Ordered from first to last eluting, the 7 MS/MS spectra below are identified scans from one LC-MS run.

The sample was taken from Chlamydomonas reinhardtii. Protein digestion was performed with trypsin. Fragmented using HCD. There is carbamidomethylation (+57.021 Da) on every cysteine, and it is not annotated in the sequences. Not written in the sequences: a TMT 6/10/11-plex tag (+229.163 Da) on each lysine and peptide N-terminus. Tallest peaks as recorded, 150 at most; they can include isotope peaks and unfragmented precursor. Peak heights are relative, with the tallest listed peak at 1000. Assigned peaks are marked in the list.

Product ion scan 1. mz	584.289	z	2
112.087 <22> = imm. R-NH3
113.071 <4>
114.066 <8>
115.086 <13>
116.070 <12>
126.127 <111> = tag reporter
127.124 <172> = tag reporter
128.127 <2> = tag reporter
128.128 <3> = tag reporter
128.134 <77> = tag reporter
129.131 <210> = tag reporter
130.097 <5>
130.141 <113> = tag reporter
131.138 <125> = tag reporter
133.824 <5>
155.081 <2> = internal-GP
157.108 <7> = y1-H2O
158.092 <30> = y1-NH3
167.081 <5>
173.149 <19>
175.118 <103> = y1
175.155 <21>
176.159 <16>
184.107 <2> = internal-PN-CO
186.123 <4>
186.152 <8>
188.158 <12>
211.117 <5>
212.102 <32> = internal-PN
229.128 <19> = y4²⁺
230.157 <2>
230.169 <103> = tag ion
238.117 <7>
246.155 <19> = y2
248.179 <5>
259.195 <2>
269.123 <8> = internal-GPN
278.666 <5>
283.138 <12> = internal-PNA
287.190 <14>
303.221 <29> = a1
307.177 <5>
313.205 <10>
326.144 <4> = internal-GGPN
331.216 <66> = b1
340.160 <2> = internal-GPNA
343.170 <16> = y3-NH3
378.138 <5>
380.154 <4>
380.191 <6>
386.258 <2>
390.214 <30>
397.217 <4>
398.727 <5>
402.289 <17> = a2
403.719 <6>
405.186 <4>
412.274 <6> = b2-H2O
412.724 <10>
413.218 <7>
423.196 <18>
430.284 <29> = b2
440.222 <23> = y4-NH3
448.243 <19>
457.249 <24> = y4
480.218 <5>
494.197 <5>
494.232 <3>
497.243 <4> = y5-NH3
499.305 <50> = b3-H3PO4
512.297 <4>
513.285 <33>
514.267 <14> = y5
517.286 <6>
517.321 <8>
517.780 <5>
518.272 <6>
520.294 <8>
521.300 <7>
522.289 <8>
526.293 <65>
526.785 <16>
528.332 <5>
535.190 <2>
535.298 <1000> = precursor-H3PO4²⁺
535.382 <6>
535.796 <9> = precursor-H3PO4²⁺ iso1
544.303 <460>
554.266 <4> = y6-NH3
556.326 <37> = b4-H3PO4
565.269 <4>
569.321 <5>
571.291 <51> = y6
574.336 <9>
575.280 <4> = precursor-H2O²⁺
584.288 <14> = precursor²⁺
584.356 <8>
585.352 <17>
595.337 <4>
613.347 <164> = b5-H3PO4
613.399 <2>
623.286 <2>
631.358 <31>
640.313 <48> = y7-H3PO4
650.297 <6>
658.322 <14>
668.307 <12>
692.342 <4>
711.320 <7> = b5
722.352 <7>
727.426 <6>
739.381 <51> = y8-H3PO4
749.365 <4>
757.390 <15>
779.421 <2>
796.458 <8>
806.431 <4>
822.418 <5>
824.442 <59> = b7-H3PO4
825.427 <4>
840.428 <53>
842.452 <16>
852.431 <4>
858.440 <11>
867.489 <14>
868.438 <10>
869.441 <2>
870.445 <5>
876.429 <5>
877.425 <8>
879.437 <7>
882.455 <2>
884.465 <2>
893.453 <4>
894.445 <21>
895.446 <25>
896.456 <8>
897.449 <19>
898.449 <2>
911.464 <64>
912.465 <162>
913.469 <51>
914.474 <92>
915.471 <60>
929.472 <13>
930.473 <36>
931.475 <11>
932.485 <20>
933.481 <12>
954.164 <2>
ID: TVS(+79.97)GGPNAR
Confidence in the match: 98%
PTMs: phosphorylation on S3; Intensity explained: 61%; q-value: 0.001

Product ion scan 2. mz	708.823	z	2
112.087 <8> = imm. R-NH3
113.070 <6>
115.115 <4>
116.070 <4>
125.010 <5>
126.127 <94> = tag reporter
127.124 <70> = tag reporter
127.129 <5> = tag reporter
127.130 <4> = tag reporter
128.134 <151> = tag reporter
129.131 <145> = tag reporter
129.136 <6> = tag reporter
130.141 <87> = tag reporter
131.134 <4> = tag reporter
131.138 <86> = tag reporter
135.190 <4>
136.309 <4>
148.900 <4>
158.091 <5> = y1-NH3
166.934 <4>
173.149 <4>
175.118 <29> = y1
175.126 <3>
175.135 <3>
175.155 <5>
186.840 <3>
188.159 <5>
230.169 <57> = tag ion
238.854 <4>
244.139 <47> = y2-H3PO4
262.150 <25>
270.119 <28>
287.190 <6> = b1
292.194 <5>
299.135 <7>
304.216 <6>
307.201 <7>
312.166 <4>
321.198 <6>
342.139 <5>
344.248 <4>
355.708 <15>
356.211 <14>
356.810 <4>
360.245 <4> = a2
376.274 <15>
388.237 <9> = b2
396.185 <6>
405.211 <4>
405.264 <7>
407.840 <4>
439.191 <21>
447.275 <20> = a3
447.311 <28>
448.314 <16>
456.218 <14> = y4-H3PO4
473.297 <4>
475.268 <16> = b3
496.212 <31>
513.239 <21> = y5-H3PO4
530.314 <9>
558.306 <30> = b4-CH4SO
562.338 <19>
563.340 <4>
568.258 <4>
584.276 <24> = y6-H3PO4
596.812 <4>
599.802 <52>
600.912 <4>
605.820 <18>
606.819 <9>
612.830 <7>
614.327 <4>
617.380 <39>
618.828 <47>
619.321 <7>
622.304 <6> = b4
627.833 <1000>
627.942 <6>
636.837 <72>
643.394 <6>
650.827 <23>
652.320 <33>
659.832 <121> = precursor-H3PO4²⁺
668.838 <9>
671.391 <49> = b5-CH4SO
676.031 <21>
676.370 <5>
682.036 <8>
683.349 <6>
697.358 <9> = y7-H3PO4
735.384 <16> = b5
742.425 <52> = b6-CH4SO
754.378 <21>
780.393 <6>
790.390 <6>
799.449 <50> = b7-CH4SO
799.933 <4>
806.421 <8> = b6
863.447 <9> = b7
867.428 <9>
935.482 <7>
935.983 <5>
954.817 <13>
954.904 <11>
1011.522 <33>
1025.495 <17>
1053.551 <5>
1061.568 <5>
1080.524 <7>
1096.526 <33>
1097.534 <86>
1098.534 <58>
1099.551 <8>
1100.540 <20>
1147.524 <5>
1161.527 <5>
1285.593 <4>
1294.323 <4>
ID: GTSM(+15.99)IAGPDS(+79.97)R
Confidence in the match: 90%
PTMs: oxidation on M4 and phosphorylation on S10; Intensity explained: 37%; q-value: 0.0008

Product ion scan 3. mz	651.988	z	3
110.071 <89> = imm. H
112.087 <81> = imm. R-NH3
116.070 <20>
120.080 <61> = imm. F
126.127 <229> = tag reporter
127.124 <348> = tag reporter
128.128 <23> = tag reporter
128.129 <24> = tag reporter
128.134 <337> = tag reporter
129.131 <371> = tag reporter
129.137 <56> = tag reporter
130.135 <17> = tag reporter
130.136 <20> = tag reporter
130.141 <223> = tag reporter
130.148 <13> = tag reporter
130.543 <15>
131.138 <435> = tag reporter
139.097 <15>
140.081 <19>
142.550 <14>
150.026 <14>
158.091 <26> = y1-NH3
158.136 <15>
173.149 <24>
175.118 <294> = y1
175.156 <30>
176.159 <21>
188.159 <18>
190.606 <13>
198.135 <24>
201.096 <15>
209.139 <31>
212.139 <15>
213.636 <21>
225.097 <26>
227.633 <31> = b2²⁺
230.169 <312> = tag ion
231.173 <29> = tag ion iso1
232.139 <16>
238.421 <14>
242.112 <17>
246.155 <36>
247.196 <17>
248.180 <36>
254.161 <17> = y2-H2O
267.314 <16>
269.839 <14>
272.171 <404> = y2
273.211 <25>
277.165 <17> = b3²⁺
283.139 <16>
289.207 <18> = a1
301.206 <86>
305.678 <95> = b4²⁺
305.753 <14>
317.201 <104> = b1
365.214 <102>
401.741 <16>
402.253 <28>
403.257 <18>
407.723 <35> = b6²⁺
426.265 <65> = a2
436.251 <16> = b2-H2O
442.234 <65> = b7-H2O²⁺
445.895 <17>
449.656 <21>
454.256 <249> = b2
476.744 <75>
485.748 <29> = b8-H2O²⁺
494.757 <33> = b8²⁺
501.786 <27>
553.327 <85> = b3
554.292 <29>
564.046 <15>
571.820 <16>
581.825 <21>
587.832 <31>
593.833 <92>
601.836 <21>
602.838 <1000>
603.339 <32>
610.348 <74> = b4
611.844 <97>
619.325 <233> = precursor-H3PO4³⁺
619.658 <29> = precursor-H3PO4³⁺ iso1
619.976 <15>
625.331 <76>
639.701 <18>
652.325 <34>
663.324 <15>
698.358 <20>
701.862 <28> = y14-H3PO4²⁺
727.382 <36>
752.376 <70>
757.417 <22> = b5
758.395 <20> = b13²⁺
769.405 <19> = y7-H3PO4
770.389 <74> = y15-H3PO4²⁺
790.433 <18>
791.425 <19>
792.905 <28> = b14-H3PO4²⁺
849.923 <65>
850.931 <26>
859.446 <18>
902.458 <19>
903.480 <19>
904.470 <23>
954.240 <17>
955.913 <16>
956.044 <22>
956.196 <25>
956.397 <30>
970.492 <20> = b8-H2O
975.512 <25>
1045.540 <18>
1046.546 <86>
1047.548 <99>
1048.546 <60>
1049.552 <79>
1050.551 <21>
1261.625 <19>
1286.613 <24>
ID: SHVGFGSSVASNRS(+79.97)PR
Confidence in the match: 98%
PTMs: phosphorylation on S14; Intensity explained: 59%; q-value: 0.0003

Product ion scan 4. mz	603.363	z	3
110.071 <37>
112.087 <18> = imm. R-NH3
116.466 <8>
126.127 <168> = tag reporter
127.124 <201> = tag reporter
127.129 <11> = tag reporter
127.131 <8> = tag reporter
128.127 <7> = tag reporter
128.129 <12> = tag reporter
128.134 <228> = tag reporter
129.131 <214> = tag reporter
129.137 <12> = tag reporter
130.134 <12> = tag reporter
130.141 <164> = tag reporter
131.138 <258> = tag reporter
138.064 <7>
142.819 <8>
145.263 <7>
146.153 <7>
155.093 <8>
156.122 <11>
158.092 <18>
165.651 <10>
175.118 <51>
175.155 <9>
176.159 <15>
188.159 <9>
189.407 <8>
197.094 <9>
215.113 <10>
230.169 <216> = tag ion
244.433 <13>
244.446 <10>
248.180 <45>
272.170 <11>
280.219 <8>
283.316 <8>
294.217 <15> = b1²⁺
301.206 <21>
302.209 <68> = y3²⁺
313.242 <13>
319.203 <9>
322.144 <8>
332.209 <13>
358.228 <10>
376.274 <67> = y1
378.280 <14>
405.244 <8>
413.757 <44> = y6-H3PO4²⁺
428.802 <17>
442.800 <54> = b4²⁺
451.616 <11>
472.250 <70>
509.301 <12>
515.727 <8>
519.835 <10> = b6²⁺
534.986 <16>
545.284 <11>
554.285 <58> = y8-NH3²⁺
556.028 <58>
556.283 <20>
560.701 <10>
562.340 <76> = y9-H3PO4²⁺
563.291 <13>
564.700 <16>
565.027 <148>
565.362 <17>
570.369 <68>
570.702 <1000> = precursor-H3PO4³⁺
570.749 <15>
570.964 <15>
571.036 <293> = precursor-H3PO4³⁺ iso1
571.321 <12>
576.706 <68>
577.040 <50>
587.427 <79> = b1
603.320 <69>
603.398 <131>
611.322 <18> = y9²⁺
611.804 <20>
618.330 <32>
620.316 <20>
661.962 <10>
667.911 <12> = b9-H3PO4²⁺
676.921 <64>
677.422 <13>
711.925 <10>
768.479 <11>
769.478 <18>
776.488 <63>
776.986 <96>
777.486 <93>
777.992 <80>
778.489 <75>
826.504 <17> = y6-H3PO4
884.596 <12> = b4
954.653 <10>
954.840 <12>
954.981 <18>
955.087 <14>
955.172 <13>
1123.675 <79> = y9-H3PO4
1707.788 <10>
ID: KPVTPGS(+79.97)ARK
Confidence in the match: 85%
Not ruled out: something else, 15%
PTMs: phosphorylation on S7; Intensity explained: 64%; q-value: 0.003

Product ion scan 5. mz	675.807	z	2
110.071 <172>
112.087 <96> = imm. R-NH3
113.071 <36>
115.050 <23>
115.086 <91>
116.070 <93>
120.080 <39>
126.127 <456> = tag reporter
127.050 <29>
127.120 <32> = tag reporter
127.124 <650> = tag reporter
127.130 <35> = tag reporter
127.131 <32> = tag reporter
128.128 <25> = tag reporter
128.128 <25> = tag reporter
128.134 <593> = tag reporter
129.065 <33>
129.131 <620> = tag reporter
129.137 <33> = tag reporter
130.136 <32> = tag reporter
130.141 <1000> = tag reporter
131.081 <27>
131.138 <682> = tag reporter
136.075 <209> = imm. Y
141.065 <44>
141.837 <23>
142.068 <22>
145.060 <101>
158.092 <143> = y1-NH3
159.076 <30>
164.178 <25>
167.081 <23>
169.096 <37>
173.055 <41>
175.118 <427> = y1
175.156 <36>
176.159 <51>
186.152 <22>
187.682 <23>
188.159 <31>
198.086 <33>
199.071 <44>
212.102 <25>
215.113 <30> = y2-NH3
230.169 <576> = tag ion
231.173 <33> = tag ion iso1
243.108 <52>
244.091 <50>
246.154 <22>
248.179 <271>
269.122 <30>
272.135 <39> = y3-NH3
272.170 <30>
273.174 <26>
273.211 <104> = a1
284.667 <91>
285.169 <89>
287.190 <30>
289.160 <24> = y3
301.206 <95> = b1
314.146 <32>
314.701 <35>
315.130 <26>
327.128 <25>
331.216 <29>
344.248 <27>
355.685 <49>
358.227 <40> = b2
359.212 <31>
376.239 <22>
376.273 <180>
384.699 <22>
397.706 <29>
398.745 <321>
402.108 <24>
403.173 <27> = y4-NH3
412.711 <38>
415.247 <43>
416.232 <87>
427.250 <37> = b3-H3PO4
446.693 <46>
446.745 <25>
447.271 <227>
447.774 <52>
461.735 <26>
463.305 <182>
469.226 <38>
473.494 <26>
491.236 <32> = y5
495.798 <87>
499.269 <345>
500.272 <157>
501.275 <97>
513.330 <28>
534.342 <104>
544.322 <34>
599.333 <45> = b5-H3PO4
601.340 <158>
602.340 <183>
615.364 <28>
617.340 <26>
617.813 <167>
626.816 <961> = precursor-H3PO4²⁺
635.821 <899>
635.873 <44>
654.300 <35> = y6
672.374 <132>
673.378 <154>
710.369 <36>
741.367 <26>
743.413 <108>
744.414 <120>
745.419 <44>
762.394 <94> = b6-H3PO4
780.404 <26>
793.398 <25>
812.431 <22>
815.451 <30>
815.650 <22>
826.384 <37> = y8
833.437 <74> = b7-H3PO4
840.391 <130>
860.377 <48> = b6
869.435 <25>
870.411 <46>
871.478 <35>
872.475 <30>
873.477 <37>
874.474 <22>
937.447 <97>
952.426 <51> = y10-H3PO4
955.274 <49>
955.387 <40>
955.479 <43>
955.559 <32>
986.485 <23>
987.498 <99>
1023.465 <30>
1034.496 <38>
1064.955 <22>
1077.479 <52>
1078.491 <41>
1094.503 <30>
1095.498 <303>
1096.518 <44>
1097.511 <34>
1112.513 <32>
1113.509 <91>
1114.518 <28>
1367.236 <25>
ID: AGS(+79.97)TAYAMGGR
Confidence in the match: 95%
PTMs: phosphorylation on S3; Intensity explained: 48%; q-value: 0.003

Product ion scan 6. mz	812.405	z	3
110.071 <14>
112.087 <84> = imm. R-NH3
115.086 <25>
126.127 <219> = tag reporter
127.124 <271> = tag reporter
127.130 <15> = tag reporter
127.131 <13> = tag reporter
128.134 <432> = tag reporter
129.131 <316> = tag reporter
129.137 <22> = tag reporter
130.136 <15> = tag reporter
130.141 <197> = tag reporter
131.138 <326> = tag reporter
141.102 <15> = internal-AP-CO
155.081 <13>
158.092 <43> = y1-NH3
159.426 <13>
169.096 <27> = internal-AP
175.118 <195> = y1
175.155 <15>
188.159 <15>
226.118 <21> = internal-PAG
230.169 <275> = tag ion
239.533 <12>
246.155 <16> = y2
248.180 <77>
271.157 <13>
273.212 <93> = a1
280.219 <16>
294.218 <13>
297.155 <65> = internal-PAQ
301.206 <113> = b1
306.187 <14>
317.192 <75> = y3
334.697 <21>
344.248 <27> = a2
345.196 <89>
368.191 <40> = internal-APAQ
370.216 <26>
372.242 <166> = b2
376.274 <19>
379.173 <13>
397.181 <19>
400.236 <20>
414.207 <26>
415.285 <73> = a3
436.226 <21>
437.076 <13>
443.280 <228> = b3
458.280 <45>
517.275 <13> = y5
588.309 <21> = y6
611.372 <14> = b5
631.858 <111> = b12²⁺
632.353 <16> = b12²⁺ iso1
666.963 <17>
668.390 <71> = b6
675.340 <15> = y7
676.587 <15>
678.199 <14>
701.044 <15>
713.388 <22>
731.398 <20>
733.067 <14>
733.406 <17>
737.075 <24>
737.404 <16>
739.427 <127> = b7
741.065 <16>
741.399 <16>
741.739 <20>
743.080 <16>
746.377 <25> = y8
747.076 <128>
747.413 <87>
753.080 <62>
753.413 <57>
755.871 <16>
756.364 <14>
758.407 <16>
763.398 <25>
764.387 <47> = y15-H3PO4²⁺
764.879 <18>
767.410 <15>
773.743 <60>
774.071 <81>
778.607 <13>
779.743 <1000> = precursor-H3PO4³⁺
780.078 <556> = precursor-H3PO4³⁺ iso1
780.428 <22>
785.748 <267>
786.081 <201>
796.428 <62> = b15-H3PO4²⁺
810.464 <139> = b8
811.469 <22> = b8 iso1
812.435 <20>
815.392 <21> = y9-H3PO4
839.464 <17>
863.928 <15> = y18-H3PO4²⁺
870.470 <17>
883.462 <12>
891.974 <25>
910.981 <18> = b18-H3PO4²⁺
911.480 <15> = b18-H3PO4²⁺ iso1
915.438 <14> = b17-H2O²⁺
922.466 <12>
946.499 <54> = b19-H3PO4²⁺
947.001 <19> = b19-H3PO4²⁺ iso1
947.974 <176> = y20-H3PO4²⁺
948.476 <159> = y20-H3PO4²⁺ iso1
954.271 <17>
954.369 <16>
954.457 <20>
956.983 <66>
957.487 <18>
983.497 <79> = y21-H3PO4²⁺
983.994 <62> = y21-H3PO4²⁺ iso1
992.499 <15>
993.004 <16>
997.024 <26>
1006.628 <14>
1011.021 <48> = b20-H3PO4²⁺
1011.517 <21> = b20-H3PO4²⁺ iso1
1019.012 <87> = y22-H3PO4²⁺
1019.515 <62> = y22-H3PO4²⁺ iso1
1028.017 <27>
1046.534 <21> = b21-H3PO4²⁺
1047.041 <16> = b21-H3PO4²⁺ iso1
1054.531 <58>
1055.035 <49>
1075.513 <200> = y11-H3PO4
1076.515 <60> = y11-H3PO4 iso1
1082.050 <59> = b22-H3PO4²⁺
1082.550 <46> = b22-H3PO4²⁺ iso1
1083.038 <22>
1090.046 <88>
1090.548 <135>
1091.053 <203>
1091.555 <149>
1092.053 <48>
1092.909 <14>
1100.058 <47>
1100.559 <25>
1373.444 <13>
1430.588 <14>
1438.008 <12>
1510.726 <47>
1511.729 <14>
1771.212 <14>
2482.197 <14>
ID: AAAPAGAAPAQRPYS(+79.97)ASAAEAAR
Confidence in the match: 99%
PTMs: phosphorylation on S15; Intensity explained: 68%

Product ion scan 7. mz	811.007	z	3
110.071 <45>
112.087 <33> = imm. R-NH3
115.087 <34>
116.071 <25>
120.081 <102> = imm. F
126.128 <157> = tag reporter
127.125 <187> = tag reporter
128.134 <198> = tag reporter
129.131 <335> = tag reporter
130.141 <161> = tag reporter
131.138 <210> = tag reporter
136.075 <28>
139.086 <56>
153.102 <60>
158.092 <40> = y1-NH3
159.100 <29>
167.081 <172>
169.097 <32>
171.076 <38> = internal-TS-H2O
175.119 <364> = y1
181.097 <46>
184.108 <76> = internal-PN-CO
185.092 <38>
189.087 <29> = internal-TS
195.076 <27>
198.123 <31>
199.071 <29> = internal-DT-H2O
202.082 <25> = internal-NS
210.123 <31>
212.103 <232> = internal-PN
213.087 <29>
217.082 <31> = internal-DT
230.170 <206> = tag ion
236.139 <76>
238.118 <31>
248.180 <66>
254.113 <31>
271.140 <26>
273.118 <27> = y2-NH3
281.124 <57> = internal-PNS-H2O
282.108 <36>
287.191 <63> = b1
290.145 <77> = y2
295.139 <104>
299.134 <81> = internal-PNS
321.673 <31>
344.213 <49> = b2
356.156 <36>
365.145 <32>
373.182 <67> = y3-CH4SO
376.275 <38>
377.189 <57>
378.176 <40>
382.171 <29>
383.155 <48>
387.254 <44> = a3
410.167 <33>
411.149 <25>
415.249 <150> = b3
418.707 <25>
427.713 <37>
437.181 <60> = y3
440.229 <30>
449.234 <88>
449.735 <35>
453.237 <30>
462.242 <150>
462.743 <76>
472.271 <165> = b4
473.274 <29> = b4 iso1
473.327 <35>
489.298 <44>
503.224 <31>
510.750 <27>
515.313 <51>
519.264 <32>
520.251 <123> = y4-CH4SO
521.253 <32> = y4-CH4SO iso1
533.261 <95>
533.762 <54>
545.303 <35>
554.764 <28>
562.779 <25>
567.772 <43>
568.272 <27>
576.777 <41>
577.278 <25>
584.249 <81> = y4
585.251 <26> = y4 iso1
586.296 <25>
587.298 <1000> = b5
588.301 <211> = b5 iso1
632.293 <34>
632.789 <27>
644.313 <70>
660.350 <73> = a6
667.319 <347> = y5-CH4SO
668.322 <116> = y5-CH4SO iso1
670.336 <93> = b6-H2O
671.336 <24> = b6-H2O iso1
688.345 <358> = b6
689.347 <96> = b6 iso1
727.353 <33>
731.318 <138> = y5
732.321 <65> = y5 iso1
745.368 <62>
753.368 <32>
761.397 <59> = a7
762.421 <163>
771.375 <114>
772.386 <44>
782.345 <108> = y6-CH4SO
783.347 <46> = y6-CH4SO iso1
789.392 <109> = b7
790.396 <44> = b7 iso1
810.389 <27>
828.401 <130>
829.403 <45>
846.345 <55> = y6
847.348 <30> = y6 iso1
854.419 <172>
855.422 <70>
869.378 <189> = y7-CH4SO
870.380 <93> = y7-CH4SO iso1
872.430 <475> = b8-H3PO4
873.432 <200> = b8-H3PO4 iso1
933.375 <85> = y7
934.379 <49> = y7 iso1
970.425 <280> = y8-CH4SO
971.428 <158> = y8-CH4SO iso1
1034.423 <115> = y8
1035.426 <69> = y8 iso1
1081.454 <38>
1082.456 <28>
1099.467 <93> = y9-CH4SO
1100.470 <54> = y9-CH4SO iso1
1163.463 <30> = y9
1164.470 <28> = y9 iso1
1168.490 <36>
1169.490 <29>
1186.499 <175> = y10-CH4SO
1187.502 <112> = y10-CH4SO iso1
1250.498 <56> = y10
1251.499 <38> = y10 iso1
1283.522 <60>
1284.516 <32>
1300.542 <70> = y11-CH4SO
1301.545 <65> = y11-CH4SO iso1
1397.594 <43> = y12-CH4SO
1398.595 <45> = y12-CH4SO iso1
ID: GGAGDTTT(+79.97)PNSETSDFFM(+15.99)DR
Confidence in the match: 98%
PTMs: phosphorylation on T8 and oxidation on M18; Intensity explained: 71%